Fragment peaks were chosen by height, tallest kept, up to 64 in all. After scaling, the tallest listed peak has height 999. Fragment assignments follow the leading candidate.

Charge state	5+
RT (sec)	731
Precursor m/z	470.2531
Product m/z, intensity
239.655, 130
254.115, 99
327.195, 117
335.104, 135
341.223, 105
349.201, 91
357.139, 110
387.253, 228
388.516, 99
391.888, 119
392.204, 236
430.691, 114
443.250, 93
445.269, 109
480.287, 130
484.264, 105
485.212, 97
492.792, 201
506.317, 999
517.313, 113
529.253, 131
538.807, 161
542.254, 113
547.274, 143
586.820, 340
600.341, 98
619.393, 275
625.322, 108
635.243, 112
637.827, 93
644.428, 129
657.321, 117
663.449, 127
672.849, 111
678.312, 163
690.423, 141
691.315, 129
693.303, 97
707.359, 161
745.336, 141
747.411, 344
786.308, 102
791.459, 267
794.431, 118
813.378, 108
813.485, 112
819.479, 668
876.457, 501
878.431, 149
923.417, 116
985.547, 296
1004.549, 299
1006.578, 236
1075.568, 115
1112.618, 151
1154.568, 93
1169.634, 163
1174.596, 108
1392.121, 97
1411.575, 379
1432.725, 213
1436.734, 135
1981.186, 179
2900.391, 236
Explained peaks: 747.411 y6 | 876.457 y7 +E | 1004.549 y8 +K | 1075.568 y9 +A | 586.820 y10++ +P | 672.849 y12++ +GD | 506.317 b4 | 619.393 b5 +L | 819.479 b7 +AE | 707.359 y13-H2O++ | 985.547 b9-H2O | 357.139 PSGD internal
Sequence: IRVHLAEPSGDPAKECKEIVR (90%)
Modifications: none
Elemental formula: C101H171N31O31S
Cleavages seen: 9 of 20
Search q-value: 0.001
Protein match: 14 kDa phosphohistidine phosphatase (Phpt1, Q9DAK9)
Location: 24-44
Protein's organism: Mus musculus
Observed mass: 2346.229 Da
Residues whose order the peaks leave open: I1-H4, A6-E7, P8-S9, G10-D11, C16-R21

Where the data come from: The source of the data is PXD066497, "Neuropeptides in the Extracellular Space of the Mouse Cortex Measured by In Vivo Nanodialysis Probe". The sample was sourced from Mus musculus. Neuropeptides in the extracellular space of mouse primary somatosensory cortex were sampled in vivo with a membrane-free silicon nanodialysis probe and analysed by LC-MS (DDA-PASEF discovery, PRM-PASEF targeted). Somatosensory cortex tissue extracts were analysed by DDA to build a spectral library and to compare peptides with local mRNA expression. Protease digestion: not performed. Measurements were performed with timsTOF Pro as the instrument.